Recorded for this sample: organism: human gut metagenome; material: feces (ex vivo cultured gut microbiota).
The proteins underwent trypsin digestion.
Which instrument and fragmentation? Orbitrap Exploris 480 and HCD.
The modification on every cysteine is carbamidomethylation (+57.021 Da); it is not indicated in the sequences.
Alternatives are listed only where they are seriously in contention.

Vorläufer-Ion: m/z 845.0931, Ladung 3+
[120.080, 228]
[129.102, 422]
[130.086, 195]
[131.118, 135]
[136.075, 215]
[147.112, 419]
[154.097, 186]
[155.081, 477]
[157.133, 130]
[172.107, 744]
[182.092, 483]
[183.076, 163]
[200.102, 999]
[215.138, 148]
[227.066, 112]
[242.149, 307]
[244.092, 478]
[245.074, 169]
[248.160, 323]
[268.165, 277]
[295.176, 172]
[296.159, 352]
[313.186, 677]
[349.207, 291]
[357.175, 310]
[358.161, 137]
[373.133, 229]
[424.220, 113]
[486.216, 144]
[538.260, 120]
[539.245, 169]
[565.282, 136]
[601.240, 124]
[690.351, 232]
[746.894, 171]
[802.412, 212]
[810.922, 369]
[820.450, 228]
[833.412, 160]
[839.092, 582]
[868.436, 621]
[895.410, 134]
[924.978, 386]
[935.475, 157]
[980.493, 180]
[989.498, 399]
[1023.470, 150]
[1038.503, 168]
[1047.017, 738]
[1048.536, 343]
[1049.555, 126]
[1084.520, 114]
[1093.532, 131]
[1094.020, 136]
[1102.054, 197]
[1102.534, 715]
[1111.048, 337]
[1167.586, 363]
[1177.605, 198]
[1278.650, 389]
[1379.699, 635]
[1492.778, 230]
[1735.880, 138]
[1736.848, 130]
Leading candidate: QAIQDEIDQLTTEIDRVSETTK
Match confidence: 99%
Modifications: none
Chemical formula: C105H177N29O43
Theoretical neutral mass: 2532.2555 Da
Precursor mass error: +0.8 ppm
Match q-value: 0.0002
Precursor neutral mass: 2532.257 Da
Annotated peaks:
m/z 147.112: y1 +K
m/z 248.160: y2 +T
m/z 349.207: y3 +T
m/z 565.282: y5 +SE
m/z 820.450: y7 +RV
m/z 935.475: y8 +D
m/z 1177.605: y10 +EI
m/z 1278.650: y11 +T
m/z 1379.699: y12 +T
m/z 690.351: y12^2+
m/z 1492.778: y13 +L
m/z 746.894: y13^2+
m/z 810.922: y14^2+ +Q
m/z 1735.880: y15 +D
m/z 868.436: y15^2+
m/z 924.978: y16^2+ +I
m/z 989.498: y17^2+ +E
m/z 1047.017: y18^2+ +D
m/z 1111.048: y19^2+ +Q
m/z 1167.586: y20^2+ +I
m/z 200.102: b2 +QA
m/z 313.186: b3 +I
m/z 129.102: y1-18
m/z 130.086: y1-17
m/z 802.412: y14-17^2+
m/z 980.493: y17-18^2+
m/z 1038.503: y18-17^2+
m/z 1102.534: y19-17^2+
m/z 182.092: b2-18
m/z 183.076: b2-17
m/z 295.176: b3-18
m/z 296.159: b3-17
m/z 424.220: b4-17
m/z 538.260: b5-18
m/z 539.245: b5-17
m/z 895.410: b8-18
m/z 1023.470: b9-18
m/z 1084.520: b19-17^2+
m/z 172.107: a2
m/z 839.092: precursor-18^3+
m/z 215.138: internal LT
m/z 227.066: internal DE-18
m/z 242.149: internal IQ
m/z 244.092: internal QD
m/z 245.074: internal DE
m/z 357.175: internal IQD
m/z 358.161: internal DEI
m/z 373.133: internal QDE
m/z 486.216: internal IQDE